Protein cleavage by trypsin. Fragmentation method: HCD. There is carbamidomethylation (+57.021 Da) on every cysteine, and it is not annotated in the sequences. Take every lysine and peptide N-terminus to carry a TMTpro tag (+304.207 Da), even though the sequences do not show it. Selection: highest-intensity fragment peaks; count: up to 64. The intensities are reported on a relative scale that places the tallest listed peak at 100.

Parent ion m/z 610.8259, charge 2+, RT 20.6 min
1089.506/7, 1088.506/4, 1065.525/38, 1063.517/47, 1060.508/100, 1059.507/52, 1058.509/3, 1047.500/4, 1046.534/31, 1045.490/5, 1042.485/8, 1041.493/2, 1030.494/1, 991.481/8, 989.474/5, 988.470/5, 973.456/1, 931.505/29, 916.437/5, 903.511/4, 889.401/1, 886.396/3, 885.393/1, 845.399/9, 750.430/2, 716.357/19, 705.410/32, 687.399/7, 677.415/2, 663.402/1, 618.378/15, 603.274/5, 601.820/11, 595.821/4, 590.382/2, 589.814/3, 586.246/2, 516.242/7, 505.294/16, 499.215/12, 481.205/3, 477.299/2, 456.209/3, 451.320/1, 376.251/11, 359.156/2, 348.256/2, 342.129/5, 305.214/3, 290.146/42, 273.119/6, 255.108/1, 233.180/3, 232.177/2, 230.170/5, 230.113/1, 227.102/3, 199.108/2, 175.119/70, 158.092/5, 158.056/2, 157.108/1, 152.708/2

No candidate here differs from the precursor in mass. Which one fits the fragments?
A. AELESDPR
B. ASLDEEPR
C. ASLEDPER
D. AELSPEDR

Answer D: AELSPEDR.

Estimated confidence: confident
Peaks accounted for: 175.119 [y1] | 290.146 [y2] | 705.410 [b4] | 1046.534 [b7] | 931.505 [b6] | 716.357 [y6] | 505.294 [b2] | 618.378 [b3] | 499.215 [y4-17] | 601.820 [p-18(2+)] | 376.251 [b1] | 845.399 [y7] | 516.242 [y4] | 687.399 [b4-18] | 273.119 [y2-17] | 158.092 [y1-17] | 603.274 [y5] | 342.129 [int PED] | 903.511 [a6] | 305.214 [tag ion] | 227.102 [int PE] | 348.256 [a1] | 677.415 [a4] | 199.108 [int PE-28] | 590.382 [a3] | 586.246 [y5-17] | 477.299 [a2] | 157.108 [y1-18]